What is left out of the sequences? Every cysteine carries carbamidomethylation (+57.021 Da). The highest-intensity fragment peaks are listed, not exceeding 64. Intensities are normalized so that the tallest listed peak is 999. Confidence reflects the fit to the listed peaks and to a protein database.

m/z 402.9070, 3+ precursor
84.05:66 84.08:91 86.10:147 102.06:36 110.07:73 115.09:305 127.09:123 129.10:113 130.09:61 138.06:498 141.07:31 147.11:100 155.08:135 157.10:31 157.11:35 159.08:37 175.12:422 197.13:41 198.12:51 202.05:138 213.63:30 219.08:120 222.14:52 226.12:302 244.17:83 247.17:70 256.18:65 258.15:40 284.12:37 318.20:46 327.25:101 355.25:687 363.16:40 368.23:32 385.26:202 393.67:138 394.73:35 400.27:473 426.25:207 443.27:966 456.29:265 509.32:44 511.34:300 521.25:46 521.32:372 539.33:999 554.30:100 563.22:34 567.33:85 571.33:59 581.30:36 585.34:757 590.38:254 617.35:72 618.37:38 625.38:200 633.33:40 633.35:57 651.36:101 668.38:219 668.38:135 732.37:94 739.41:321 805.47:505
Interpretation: RVVPSPQPK[Carbamyl]R (90%)
Modified residues: carbamylation on K9 | Chemical formula: C52H91N19O14 | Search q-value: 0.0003
Assignments:
- y1, 175.12
- y3, 443.27
- y3++, 222.14
- y4, 571.33
- y5, 668.38
- b2, 256.18
- b3, 355.25
- b5, 539.33
- y1-H2O, 157.11
- y3-NH3, 426.25
- y3-NH3++, 213.63
- y4-NH3, 554.30
- y5-NH3, 651.36
- b5-H2O, 521.32
- b6-H2O, 618.37
- a3, 327.25
- a5, 511.34
- Imm-Q-NH3, 84.05

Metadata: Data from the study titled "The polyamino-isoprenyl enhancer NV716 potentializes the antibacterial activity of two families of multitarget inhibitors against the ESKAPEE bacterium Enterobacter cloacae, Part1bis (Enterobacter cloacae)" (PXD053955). Sample species: Enterobacter cloacae. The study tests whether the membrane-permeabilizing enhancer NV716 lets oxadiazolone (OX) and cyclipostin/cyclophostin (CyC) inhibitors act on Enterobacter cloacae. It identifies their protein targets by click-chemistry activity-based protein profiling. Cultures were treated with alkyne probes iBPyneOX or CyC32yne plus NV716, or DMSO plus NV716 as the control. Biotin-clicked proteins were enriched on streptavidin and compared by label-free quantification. The proteins were cleaved with trypsin. Run on Q Exactive Plus. Where isotope peaks gave a fragment's charge, it was converted to its singly charged m/z.